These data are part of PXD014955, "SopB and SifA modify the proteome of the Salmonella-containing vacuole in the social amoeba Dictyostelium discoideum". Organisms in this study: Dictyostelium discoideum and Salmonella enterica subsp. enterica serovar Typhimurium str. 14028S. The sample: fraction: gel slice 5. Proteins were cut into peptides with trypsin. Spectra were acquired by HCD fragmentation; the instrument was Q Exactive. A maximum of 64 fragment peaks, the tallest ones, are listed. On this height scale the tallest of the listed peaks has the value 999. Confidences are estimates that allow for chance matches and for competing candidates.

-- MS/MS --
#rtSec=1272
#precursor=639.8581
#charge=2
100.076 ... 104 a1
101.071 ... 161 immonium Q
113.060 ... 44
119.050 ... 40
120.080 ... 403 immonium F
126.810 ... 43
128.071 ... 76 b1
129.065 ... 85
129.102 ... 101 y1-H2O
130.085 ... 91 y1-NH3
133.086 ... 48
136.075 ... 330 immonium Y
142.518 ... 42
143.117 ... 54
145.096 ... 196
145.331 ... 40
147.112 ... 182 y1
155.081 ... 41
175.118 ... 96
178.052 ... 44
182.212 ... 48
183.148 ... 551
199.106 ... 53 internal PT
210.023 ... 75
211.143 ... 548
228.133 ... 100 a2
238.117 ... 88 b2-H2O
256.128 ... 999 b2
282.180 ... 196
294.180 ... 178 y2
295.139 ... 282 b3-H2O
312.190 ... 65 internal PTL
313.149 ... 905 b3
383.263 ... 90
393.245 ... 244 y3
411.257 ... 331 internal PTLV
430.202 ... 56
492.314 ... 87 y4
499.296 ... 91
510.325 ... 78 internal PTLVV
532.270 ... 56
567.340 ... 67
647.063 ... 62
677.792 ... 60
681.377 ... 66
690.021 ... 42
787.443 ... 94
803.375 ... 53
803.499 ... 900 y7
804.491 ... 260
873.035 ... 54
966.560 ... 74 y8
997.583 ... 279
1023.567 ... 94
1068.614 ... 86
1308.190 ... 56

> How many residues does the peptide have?
Peptide length = 11 residues.

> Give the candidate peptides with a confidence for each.
[Formyl]-VQGYPTLVVFK
Assignment confidence: 85%
Close rivals: none

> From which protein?
Protein disulfide-isomerase 2 (pdi2, Q54EN4, Dictyostelium discoideum), residues 112 to 122.